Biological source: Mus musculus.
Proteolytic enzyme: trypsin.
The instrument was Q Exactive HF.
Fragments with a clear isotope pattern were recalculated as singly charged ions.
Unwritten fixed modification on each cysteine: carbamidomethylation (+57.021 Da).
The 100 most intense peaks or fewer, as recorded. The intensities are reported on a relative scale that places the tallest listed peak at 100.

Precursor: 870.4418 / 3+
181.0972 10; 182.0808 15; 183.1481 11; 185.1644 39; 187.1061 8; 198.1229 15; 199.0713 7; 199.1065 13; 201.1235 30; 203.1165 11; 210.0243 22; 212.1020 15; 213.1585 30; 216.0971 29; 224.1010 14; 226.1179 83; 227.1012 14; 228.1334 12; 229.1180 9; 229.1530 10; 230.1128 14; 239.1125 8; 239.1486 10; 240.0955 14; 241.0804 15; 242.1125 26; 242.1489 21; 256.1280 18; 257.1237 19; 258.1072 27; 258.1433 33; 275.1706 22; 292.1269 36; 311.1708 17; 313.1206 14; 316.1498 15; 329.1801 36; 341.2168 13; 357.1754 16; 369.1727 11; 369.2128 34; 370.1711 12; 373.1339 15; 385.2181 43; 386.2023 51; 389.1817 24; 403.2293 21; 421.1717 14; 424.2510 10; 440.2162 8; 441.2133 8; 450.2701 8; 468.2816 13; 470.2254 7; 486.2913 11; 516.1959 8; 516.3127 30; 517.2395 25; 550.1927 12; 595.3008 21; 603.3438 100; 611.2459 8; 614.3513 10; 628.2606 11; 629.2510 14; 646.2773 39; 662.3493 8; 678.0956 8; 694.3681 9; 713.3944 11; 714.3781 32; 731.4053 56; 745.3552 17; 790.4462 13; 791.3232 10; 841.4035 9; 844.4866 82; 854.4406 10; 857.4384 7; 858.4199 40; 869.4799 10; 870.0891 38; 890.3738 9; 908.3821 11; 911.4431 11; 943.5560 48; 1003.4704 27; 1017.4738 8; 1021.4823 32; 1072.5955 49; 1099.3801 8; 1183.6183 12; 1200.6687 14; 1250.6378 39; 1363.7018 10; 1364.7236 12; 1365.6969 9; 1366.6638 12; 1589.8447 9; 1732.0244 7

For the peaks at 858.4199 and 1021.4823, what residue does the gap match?
The gap equals 163.0624 and corresponds to tyrosine (Y), which has a residue mass of 163.0633.

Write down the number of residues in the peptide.
Number of residues: 22.

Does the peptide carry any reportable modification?
Modifications to report: none.

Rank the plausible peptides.
VLSSVQEDYPQYQEVLQSIQQK, 99%

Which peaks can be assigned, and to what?
a2: 185.1644
internal-SV: 187.1061
internal-PQ-CO: 198.1229
internal-LS: 201.1235
b2: 213.1585
internal-QS: 216.0971
internal-PQ: 226.1179
internal-VQ: 228.1334
internal-EV: 229.1180
internal-QE-CO: 230.1128
internal-QE-H2O: 240.0955
internal-LQ: 242.1489
internal-QQ: 257.1237
internal-QE: 258.1072
y2-NH3: 258.1433
y2: 275.1706
internal-QY: 292.1269
internal-LQS-H2O: 311.1708
internal-LQS: 329.1801
internal-VLQ: 341.2168
internal-VQE: 357.1754
b4-H2O: 369.2128
internal-QED: 373.1339
y3-H2O: 385.2181
y3-NH3: 386.2023
internal-YPQ: 389.1817
y3: 403.2293
internal-YQE: 421.1717
b5-H2O: 468.2816
b5: 486.2913
y4: 516.3127
internal-PQYQ: 517.2395
y5: 603.3438
b6: 614.3513
internal-PQYQE: 646.2773
y6-H2O: 713.3944
y6-NH3: 714.3781
y6: 731.4053
internal-PQYQEV: 745.3552
y7: 844.4866
b8: 858.4199
y8: 943.5560
b9-H2O: 1003.4704
b9: 1021.4823
y9: 1072.5955
y10-NH3: 1183.6183

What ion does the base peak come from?
m/z 603.3438 = y5; the last 5 residues (SIQQK), charge 1+.

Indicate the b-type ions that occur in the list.
b2, b5, b6, b8 and b9.

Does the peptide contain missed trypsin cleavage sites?
No site was missed.